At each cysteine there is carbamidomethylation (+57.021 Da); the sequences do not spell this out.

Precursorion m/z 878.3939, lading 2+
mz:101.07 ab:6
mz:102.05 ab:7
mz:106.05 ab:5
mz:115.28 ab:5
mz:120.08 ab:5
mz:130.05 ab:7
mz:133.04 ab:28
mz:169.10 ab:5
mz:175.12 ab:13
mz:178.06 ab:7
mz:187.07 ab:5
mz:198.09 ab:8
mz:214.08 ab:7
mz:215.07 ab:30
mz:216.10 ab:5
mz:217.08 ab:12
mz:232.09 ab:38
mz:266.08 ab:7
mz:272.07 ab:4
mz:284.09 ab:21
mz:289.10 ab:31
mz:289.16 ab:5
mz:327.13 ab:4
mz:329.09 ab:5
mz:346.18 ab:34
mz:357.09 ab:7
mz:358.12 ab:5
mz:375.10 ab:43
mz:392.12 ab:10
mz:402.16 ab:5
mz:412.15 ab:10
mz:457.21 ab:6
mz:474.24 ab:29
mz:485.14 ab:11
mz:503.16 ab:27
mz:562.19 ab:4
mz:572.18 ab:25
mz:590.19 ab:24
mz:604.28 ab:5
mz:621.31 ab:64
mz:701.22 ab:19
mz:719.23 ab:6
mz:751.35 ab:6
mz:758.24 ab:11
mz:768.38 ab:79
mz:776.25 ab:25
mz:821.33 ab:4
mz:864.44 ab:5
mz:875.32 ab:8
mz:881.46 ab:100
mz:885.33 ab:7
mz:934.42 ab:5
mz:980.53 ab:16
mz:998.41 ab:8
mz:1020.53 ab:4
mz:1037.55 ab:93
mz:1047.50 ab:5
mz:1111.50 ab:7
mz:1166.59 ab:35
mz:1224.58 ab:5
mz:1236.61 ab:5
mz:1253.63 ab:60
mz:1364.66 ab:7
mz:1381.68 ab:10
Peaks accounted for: {"y(1) +R": 175.12, "y(2) +N": 289.16, "y(3) +G": 346.18, "y(4) +Q": 474.24, "y(5) +F": 621.31, "y(6) +F": 768.38, "y(7) +L": 881.46, "y(8) +V": 980.53, "y(9) +G": 1037.55, "y(10) +E": 1166.59, "y(11) +S": 1253.63, "y(12) +Q": 1381.68, "b(2) +[+27.9949]-GE": 215.07, "b(3) +C": 375.10, "b(4) +Q": 503.16, "b(5) +S": 590.19, "b(6) +E": 719.23, "b(7) +G": 776.25, "b(8) +V": 875.32, "y(4)-NH3": 457.21, "y(5)-NH3": 604.28, "y(6)-NH3": 751.35, "y(7)-NH3": 864.44, "y(9)-NH3": 1020.53, "y(11)-NH3": 1236.61, "y(12)-NH3": 1364.66, "b(3)-H2O": 357.09, "b(4)-H2O": 485.14, "b(5)-H2O": 572.18, "b(6)-H2O": 701.22, "b(7)-H2O": 758.24, "a(2)": 187.07, "a(5)": 562.19, "int QS-H2O": 198.09, "int QS": 216.10, "int SE": 217.08, "int CQ": 289.10, "int QSEG": 402.16, "imm Q": 101.07, "imm E": 102.05, "imm F": 120.08, "imm C(cam)": 133.04}
Leading candidate: [+27.9949]-GECQSEGVLFFQGNR
Reliability: very likely, 90%
Other candidates: none
Matched intensity: 83%; Bonds covered: 13 of 14; Measured neutral mass: 1754.773 Da; Order taken from the database: G1-E2

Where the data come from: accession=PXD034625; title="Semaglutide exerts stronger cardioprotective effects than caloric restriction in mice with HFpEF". The sample was prepared from Mus musculus. Recorded for this sample: material: blood plasma. Digestion was done with trypsin. Fragmentation method: HCD.